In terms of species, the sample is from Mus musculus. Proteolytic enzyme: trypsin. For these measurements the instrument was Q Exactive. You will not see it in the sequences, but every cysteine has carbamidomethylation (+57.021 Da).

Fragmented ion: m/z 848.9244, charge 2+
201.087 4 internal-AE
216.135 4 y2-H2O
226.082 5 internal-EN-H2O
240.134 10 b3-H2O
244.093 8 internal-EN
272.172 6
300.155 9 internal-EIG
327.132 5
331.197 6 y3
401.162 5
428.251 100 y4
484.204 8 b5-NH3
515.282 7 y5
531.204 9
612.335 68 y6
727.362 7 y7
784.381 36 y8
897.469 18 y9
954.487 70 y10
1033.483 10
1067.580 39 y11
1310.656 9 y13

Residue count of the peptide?
It contains 17 residues.

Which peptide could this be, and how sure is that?
VSAENEIGIGDPSPPSK (0.99)

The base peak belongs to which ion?
That's y4 at m/z 428.251, in other words the last 4 residues (PPSK), charge 1+.

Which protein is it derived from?
Titin (Ttn, A2ASS6), residues 18875 to 18891.